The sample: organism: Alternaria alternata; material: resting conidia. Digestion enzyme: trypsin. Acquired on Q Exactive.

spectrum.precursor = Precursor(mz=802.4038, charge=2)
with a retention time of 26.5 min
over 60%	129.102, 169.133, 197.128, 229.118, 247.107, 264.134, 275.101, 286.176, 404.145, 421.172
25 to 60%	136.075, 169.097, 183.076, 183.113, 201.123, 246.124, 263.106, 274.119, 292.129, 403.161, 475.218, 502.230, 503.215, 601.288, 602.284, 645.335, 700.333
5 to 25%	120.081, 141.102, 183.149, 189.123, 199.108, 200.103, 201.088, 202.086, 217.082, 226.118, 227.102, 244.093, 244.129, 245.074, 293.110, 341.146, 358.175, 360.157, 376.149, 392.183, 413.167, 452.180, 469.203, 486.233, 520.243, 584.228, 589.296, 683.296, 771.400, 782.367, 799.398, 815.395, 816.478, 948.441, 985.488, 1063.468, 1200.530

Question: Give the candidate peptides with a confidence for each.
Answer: QYEVVVDKDNQPVA
P(correct): 99%
Close rivals: none

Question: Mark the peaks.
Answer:
  136.075 imm Y
  189.123 y2
  264.134 a2
  274.119 b2-18
  275.101 b2-17
  286.176 y3
  292.129 b2
  358.175 internal KDN
  392.183 internal YEV
  403.161 b3-18
  404.145 b3-17
  421.172 b3
  486.233 internal KDNQ
  502.230 b4-18
  503.215 b4-17
  520.243 b4
  602.284 b5-17
  771.400 y7
  815.395 b7-18
  985.488 y9

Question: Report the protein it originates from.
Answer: PHD-type domain-containing protein (CC77DRAFT_1033834, A0A177DDF2, Alternaria alternata), residues 556 to 569 (shared; other genes: 1).